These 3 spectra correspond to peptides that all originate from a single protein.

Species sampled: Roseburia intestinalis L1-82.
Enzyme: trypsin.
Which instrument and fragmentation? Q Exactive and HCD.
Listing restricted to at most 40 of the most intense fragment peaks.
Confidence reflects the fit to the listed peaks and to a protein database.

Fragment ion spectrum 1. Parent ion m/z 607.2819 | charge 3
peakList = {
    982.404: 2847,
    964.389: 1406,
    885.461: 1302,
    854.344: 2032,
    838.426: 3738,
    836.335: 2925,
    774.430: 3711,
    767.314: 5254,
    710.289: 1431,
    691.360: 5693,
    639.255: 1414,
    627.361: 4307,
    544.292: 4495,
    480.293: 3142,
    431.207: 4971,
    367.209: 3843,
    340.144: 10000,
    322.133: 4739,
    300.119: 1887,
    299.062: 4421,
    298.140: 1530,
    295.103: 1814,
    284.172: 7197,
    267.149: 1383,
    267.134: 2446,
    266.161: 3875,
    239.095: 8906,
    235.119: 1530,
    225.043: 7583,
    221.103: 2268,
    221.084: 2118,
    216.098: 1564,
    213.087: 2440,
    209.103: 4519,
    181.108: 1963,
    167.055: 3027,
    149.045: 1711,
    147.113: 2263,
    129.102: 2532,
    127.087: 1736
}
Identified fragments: 147.113 is y1, 284.172 is y2, 431.207 is y3, 544.292 is y4, 691.360 is y5, 838.426 is y6, 340.144 is b3, 639.255 is b6, 710.289 is b7, 767.314 is b8, 854.344 is b9, 982.404 is b10, 129.102 is y1-H2O, 266.161 is y2-H2O, 367.209 is y3-CH4SO, 480.293 is y4-CH4SO, 627.361 is y5-CH4SO, 774.430 is y6-CH4SO, 322.133 is b3-H2O, 836.335 is b9-H2O, 964.389 is b10-H2O, 213.087 is internal PD, 216.098 is internal SQ, 235.119 is internal HP, 300.119 is internal PDS
Suggested sequence: AMHPDSAGSQFFIM[Oxidation]HK (confidence 0.99)

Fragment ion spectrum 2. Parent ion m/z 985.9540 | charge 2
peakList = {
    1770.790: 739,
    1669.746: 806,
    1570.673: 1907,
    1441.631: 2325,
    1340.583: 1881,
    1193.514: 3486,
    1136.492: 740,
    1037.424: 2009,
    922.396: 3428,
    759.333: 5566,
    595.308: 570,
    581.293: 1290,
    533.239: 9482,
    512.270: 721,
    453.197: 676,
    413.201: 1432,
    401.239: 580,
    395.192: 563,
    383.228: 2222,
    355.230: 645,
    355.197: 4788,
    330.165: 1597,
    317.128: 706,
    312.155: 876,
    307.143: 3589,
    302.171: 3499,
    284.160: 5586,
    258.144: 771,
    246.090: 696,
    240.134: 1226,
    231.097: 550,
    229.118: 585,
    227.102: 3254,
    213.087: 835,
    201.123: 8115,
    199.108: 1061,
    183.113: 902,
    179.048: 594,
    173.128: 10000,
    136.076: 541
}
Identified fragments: 179.048 is y1, 307.143 is y2, 533.239 is y4, 759.333 is y6, 922.396 is y7, 1037.424 is y8, 1136.492 is y9, 1193.514 is y10, 1340.583 is y11, 1441.631 is y12, 1570.673 is y13, 1669.746 is y14, 1770.790 is y15, 201.123 is b2, 302.171 is b3, 401.239 is b4, 183.113 is b2-H2O, 284.160 is b3-H2O, 383.228 is b4-H2O, 512.270 is b5-H2O, 173.128 is a2, 199.108 is internal PE-CO, 213.087 is internal ET-H2O, 227.102 is internal PE, 229.118 is internal VE, 231.097 is internal ET, 240.134 is internal EK-H2O, 258.144 is internal EK, 312.155 is internal TVE-H2O, 330.165 is internal TVE, 355.197 is internal PEK, 453.197 is internal PEPE, 581.293 is internal PEPEK, 136.076 is Imm-Y
Suggested sequence: TVTVETFGVDYPEPEKC[Carbamidomethyl] (confidence 0.99)

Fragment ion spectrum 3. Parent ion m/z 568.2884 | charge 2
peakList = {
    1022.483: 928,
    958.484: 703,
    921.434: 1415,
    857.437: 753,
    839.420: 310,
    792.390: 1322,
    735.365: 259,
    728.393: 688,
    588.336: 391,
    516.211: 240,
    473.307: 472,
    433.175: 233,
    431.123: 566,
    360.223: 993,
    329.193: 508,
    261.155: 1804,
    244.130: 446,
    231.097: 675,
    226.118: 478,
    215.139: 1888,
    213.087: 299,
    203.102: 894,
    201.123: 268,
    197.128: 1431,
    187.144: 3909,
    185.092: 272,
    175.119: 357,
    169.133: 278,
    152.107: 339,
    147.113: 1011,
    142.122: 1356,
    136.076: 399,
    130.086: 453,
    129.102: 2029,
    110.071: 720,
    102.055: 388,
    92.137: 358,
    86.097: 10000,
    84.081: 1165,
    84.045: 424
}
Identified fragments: 147.113 is y1, 261.155 is y2, 360.223 is y3, 473.307 is y4, 588.336 is y5, 735.365 is y6, 792.390 is y7, 921.434 is y8, 1022.483 is y9, 215.139 is b2, 129.102 is y1-H2O, 130.086 is y1-NH3, 244.130 is y2-NH3, 728.393 is y7-CH4SO, 857.437 is y8-CH4SO, 958.484 is y9-CH4SO, 197.128 is b2-H2O, 187.144 is a2, 203.102 is internal TE-CO, 213.087 is internal TE-H2O, 231.097 is internal TE, 433.175 is internal GM[Oxidation]DI, 84.045 is Imm-E-H2O, 84.081 is Imm-K-NH3, 86.097 is Imm-L/I, 102.055 is Imm-E
Suggested sequence: ITEGM[Oxidation]DIVNK (confidence 0.99)

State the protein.
Peptidyl-prolyl cis-trans isomerase (ppiB, C7G6M5).

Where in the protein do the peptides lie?
AMHPDSAGSQFFIMHK (97-112), ITEGMDIVNK (127-136), TVTVETFGVDYPEPEKC (156-172).

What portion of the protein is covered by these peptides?
43 out of 172 residues (25%).